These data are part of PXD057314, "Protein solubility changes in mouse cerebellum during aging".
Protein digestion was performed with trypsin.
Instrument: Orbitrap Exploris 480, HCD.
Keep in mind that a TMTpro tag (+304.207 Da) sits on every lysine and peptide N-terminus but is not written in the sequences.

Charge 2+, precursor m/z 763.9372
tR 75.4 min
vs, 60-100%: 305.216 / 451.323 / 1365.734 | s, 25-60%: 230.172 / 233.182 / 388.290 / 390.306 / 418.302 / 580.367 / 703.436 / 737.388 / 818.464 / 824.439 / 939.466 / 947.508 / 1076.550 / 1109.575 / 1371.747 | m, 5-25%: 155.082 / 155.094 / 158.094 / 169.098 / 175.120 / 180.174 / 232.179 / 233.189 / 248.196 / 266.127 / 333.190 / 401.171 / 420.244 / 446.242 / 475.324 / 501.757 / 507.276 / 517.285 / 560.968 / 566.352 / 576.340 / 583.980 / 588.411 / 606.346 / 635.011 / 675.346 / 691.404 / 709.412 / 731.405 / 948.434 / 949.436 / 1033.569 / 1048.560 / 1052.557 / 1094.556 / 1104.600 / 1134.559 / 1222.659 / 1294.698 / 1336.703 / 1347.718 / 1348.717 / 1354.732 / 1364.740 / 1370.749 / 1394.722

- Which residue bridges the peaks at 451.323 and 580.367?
  A gap of 129.044 fits glutamate (E), residue mass 129.043.

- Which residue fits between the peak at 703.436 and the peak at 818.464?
  It works out to 115.028, which fits aspartate (D) (residue mass 115.027).

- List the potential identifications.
  IGLDDEEK - high, 99%

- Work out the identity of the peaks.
  * 451.323 = y1
* 580.367 = y2
* 709.412 = y3
* 824.439 = y4
* 939.466 = y5
* 1052.557 = y6
* 1109.575 = y7
* 418.302 = b1
* 475.324 = b2
* 588.411 = b3
* 703.436 = b4
* 818.464 = b5
* 947.508 = b6
* 1076.550 = b7
* 691.404 = y3-H2O
* 390.306 = a1
* 1048.560 = a7
* 401.171 = GLDD internal
* 305.216 = cleaved tag